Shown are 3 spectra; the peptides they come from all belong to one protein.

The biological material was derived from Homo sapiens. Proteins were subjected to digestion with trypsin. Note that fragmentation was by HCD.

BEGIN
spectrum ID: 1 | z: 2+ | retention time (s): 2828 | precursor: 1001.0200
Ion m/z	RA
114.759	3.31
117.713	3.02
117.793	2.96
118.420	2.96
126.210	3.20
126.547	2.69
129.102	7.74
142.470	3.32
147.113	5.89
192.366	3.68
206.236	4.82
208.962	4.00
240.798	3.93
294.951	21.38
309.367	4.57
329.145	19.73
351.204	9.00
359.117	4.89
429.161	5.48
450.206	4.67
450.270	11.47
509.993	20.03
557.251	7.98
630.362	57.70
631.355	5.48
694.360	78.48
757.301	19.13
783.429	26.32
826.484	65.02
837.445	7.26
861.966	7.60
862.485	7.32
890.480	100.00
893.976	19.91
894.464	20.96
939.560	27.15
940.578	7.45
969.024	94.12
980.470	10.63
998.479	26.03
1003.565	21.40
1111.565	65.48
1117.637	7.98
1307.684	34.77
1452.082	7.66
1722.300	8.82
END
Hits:
1) VDNPDSEKLIPVPM[Oxidation]VGFK, 0.99
Identified fragments:
| m/z | ion |
|---|---|
| 147.113 | y1 |
| 351.204 | y3 |
| 450.270 | y4 |
| 694.360 | y6 |
| 890.480 | y8 |
| 1003.565 | y9 |
| 893.976 | y16 2+ |
| 329.145 | b3 |
| 757.301 | b7 |
| 998.479 | b9 |
| 1111.565 | b10 |
| 1307.684 | b12 |
| 129.102 | y1-H2O |
| 630.362 | y6-CH4SO |
| 826.484 | y8-CH4SO |
| 980.470 | b9-H2O |
| 969.024 | precursor-CH4SO 2+ |
| 429.161 | int. PDSE |

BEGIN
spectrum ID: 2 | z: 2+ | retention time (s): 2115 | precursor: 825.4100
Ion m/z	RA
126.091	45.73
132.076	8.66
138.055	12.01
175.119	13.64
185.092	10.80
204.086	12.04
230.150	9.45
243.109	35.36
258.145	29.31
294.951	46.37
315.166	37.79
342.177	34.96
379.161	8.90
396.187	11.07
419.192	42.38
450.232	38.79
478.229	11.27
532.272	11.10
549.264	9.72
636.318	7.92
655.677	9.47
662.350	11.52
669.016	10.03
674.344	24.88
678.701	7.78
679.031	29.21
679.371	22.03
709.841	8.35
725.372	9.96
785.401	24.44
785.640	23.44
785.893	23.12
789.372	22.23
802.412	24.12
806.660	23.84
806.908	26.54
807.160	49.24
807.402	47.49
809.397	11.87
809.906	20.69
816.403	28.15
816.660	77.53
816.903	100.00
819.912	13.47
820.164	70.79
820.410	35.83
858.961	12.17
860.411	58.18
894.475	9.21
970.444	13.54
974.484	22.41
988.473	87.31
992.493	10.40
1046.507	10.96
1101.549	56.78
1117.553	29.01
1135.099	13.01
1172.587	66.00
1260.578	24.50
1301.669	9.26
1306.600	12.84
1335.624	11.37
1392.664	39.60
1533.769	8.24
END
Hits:
1) [Acetyl]-KSGYAIQADEEQLR, 0.90
2) K[Acetyl]SGYAIQADEEQLR, 0.05
Identified fragments for the first candidate:
| m/z | ion |
|---|---|
| 175.119 | y1 |
| 674.344 | y5 |
| 789.372 | y6 |
| 860.411 | y7 |
| 988.473 | y8 |
| 1101.549 | y9 |
| 1172.587 | y10 |
| 1392.664 | y12 |
| 258.145 | b2 |
| 315.166 | b3 |
| 478.229 | b4 |
| 549.264 | b5 |
| 662.350 | b6 |
| 230.150 | a2 |
| 450.232 | a4 |
| 816.403 | precursor-H2O 2+ |
| 816.903 | precursor-NH3 2+ |
| 379.161 | int. SGYA |

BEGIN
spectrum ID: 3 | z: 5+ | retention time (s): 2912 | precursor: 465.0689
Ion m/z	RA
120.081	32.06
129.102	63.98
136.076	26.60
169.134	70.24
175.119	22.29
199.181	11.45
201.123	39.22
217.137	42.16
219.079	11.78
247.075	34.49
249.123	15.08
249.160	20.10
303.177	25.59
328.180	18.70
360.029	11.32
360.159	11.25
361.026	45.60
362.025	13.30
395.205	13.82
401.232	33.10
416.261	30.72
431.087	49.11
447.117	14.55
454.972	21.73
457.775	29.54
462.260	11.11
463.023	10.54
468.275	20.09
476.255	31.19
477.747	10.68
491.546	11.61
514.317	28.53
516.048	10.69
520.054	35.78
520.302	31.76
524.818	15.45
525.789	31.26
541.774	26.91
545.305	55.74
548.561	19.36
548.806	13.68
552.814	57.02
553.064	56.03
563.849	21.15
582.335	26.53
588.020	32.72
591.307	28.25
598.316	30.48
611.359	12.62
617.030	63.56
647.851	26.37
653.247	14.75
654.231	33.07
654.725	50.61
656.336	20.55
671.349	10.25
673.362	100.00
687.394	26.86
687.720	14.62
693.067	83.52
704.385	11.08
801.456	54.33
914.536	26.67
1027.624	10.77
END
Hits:
1) LMDLSHRTLQVLIKQEIQR, 0.99
Identified fragments:
| m/z | ion |
|---|---|
| 175.119 | y1 |
| 303.177 | y2 |
| 416.261 | y3 |
| 545.305 | y4 |
| 673.362 | y5 |
| 801.456 | y6 |
| 401.232 | y6 2+ |
| 914.536 | y7 |
| 457.775 | y7 2+ |
| 1027.624 | y8 |
| 514.317 | y8 2+ |
| 563.849 | y9 2+ |
| 588.020 | y14 3+ |
| 617.030 | y15 3+ |
| 654.725 | y16 3+ |
| 693.067 | y17 3+ |
| 360.159 | b3 |
| 477.747 | b8 2+ |
| 598.316 | b10 2+ |
| 647.851 | b11 2+ |
| 656.336 | y5-NH3 |
| 328.180 | y5-H2O 2+ |
| 217.137 | a2 |
| 201.123 | int. LS |
| 219.079 | int. MD-CO |
| 247.075 | int. MD |

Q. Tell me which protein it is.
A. Nucleoporin p54 (NUP54, Q7Z3B4).

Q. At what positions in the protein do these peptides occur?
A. VDNPDSEKLIPVPMVGFK (314-331), LMDLSHRTLQVLIKQEIQR (379-397), KSGYAIQADEEQLR (398-411).

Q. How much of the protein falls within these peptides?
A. The sequence coverage is 51 of 507 residues, equal to 10%.